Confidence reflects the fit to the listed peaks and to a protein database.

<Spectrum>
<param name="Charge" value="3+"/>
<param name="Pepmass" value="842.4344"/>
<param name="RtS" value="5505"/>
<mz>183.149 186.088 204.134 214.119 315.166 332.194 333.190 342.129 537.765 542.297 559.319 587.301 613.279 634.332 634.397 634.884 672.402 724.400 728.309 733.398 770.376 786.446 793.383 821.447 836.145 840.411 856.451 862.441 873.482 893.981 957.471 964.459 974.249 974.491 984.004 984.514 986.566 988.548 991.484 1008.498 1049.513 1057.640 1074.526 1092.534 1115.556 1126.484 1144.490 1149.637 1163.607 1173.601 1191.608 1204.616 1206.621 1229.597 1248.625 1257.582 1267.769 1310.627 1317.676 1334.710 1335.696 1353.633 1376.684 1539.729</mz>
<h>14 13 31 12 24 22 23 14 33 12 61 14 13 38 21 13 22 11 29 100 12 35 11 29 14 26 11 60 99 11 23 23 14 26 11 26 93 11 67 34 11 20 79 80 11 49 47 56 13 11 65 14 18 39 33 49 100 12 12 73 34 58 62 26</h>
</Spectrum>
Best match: [Carbamyl]-GRTYIVEETVGQYLSNINLQGK
Assignment confidence: 90%
Other possibilities: none
PTMs: carbamylation on the N-terminus
Formula: C110H177N31O37
Calculated mass: 2524.2922 Da
Precursor mass error: -4.3 ppm
Matched intensity: 60%
Backbone bonds with an ion: 15 of 21
From protein: Protein odr-4 homolog (ODR4, Q5SWX8)
Position in protein: 2-23
Protein's organism: Homo sapiens
Precursor neutral mass: 2524.281 Da
Identified fragments: 186.088 internal GQ | 204.134 y2 | 315.166 y3-NH3 | 332.194 y3 | 537.765 b9-H2O++ | 542.297 y5-NH3 | 559.319 y5 | 587.301 b10-H2O++ | 634.332 b5 | 672.402 y6 | 733.398 b6 | 770.376 b13++ | 786.446 y7 | 856.451 y8-NH3 | 862.441 b7 | 873.482 y8 | 984.004 b17++ | 986.566 y9 | 991.484 b8 | 1074.526 b9-H2O | 1092.534 b9 | 1149.637 y10 | 1163.607 a10 | 1173.601 b10-H2O | 1191.608 b10 | 1204.616 y21-NH3++ | 1248.625 b11 | 1317.676 y12-NH3 | 1334.710 y12 | 1376.684 b12 | 1539.729 b13

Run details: This sample is of Homo sapiens origin. Sample details: strain: U2OS; treatment: untreated; time: 0 h; extract: His10-SUMO-2 conjugate purification (denaturing). Proteolytic enzyme: trypsin. Note that fragmentation was by HCD.